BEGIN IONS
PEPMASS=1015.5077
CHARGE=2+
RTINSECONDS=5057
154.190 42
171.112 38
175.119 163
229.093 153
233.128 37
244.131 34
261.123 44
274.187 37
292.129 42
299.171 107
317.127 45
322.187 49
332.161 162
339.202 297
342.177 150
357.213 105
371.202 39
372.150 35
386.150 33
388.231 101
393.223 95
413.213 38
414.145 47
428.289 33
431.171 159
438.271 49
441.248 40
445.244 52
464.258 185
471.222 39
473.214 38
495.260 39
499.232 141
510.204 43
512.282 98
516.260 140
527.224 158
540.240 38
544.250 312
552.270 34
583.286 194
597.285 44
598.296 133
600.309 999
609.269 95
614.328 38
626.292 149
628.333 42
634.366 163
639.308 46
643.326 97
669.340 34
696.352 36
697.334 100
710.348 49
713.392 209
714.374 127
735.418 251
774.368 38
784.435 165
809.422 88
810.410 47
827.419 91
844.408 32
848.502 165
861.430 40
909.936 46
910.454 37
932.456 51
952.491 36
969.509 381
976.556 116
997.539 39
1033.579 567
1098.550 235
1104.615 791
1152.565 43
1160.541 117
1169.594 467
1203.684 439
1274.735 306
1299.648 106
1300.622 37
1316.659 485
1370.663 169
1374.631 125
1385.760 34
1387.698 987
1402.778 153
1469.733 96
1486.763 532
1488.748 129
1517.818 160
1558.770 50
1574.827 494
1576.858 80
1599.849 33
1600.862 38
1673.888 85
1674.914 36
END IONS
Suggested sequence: AMNNLVAFAEGQALPDRVN
Conf.: confident
Mods: none
Chemical formula: C87H140N26O28S
Bonds covered: 12 of 18
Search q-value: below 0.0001
Protein's organism: Paracoccus denitrificans
Order not fixed by the main ion series: A1-N3, G11-Q12, P15-D16, R17-N19
What each peak is: 388.231 = y3+ +RVN | 600.309 = y5+ +PD | 713.392 = y6+ +L | 784.435 = y7+ +A | 969.509 = y9+ +GQ | 1098.550 = y10+ +E | 1169.594 = y11+ +A | 1316.659 = y12+ +F | 1387.698 = y13+ +A | 1486.763 = y14+ +V | 1599.849 = y15+ +L | 317.127 = b3+ +AMN | 431.171 = b4+ +N | 544.250 = b5+ +L | 643.326 = b6+ +V | 861.430 = b8+ +AF | 932.456 = b9+ +A | 371.202 = y3-NH3+ | 583.286 = y5-NH3+ | 952.491 = y9-NH3+ | 1152.565 = y11-NH3+ | 1299.648 = y12-NH3+ | 1370.663 = y13-NH3+ | 1469.733 = y14-NH3+ | 414.145 = b4-NH3+ | 527.224 = b5-NH3+ | 626.292 = b6-NH3+ | 696.352 = b7-H2O+ | 697.334 = b7-NH3+ | 844.408 = b8-NH3+ | 516.260 = a5+ | 229.093 = internal-NN | 342.177 = internal-NNL | 441.248 = internal-NNLV | 1600.862 = y15+ 13C
Further peaks fit a co-eluting peptide: LGVSVGDQAVAGQITGIAAFR (2+), giving 171.112 = b2+ | 175.119 = y1+ | 322.187 = y2+ | 357.213 = b4+ | 393.223 = y3+ | 464.258 = y4+ | 628.333 = b7+ | 634.366 = y6+ | 735.418 = y7+ | 848.502 = y8+ | 976.556 = y9+ | 1033.579 = y10+ | 1104.615 = y11+ | 1203.684 = y12+ | 1402.778 = y14+ | 1574.827 = y16+ | 1673.888 = y17+

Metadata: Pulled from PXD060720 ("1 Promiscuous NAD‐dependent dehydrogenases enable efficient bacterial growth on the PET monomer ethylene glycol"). Taxon: Paracoccus denitrificans SD1. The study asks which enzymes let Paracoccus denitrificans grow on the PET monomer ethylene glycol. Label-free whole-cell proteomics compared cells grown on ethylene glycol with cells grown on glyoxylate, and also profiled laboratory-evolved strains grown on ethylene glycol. Sample details: material: cells. Proteins were proteolysed with trypsin. Acquired on Orbitrap Exploris 480 with HCD.